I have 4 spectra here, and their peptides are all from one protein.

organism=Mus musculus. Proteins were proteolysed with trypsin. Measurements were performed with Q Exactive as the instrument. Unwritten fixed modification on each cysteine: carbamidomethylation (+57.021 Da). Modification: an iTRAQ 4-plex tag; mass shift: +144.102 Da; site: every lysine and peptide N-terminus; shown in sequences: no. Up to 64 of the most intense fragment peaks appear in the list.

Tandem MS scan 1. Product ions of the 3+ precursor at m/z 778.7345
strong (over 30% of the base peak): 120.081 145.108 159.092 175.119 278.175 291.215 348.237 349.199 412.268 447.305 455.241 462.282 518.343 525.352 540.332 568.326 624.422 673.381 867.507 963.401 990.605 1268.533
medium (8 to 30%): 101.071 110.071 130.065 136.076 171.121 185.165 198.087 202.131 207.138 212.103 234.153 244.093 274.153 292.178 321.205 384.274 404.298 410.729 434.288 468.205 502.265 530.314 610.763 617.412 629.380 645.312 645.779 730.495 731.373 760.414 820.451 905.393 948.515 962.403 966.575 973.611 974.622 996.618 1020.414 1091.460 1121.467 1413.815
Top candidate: ELDCDWQQAAGSVLVAVGK
How sure: very high, 99%
Explained peaks:
y1+: 291.22
y2+: 348.24
y3+: 447.31
y4+: 518.34
y5+: 617.41
y6+: 730.50
y9+: 973.61
b1+: 274.15
b3+: 502.27
b6+: 963.40
b7+: 1091.46
imm. Q: 101.07
imm. W: 159.09
intact tag: 145.11
y9+ iso1: 974.62

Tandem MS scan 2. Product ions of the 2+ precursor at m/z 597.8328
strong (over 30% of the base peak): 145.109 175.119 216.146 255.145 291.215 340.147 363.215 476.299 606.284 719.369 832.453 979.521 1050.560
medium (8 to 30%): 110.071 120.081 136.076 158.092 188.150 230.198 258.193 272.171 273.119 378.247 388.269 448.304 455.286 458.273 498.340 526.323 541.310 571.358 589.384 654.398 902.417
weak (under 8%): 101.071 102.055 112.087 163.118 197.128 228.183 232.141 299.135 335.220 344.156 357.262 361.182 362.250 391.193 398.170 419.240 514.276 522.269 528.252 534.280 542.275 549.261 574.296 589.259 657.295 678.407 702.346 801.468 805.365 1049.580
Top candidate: AFLLGSTADR
How sure: very high, 99%
Explained peaks:
y1+: 175.12
y3+: 361.18
y5+: 549.26
y6+: 606.28
y7+: 719.37
y8+: 832.45
y9+: 979.52
b1+: 216.15
b2+: 363.22
b3+: 476.30
b4+: 589.38
y1-NH3+: 158.09
y2-NH3+: 273.12
y3-NH3+: 344.16
y6-NH3+: 589.26
y7-NH3+: 702.35
a1+: 188.15
a2+: 335.22
a3+: 448.30
imm. R-NH3: 112.09
imm. F: 120.08
intact tag: 145.11

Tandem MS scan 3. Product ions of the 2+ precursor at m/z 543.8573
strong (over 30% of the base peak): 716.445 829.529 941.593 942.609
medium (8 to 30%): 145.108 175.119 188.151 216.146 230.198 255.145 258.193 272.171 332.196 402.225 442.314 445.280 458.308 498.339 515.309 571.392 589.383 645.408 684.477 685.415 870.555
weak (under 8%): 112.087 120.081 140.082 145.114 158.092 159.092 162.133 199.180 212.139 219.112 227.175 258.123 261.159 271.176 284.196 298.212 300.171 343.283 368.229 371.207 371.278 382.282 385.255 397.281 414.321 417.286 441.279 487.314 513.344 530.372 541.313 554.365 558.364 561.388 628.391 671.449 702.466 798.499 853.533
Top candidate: LLAFLLPR
How sure: high, 90%
Explained peaks:
y1+: 175.12
y2+: 272.17
y3+: 385.26
y4+: 498.34
y5+: 645.41
y6+: 716.45
y7+: 829.53
b1+: 258.19
b2+: 371.28
b3+: 442.31
b4+: 589.38
b5+: 702.47
y1-NH3+: 158.09
y2-NH3+: 255.15
y3-NH3+: 368.23
a1+: 230.20
a2+: 343.28
a3+: 414.32
a4+: 561.39
internal LL-CO: 199.18
internal AF: 219.11
internal LL: 227.18
internal FL: 261.16
internal LAF: 332.20
internal LAFL: 445.28
imm. R-NH3: 112.09
imm. F: 120.08
intact tag: 145.11

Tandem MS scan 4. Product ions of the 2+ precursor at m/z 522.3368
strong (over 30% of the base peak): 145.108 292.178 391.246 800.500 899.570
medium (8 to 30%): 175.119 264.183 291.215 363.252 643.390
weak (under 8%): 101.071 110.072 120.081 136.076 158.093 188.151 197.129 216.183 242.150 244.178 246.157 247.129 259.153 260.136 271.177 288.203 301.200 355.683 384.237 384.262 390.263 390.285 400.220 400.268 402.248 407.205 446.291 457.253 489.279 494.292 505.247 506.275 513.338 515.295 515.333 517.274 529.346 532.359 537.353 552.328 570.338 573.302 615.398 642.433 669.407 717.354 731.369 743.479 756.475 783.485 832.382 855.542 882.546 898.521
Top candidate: VGTLQILR
How sure: very high, 99%
Explained peaks:
y1+: 175.12
y2+: 288.20
y4+: 529.35
y5+: 642.43
y6+: 743.48
y7+: 800.50
b1+: 244.18
b2+: 301.20
b3+: 402.25
b4+: 515.33
b5+: 643.39
b6+: 756.48
y1-NH3+: 158.09
y2-NH3+: 271.18
y3-NH3+: 384.26
b3-H2O+: 384.24
a1+: 216.18
a5+: 615.40
precursor-H2O++: 513.34
internal GTLQ: 400.22
imm. Q: 101.07
intact tag: 145.11

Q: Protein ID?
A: Maestro heat-like repeat-containing protein family member 1 (Mroh1, E0CZ22).